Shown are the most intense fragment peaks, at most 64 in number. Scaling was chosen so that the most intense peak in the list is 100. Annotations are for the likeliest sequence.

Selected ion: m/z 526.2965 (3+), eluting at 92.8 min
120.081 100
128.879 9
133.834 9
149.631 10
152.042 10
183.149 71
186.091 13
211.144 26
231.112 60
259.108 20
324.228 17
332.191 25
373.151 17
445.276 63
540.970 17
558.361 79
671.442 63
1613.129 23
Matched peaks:
120.08	Imm-F
183.15	PL-CO internal
186.09	NA internal
211.14	PL internal
259.11	b2-H2O
324.23	PLI internal
332.19	y3
373.15	b3-H2O
445.28	y4
558.36	y5
671.44	y6
Potential peptides:
  EFNFLGTPLILNAK 0.90
Modified residues: none | Elemental formula: C75H117N17O20 | Mass error: +1.0 ppm | Explained intensity: 78% | Species: Helicobacter pylori | Measured neutral mass: 1575.868 Da | Order not shown by the fragments: E1-P8, N12-K14

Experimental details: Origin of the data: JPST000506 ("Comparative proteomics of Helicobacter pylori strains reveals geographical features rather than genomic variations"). Sample details: organism: Helicobacter pylori. The protein sample was treated with trypsin for digestion.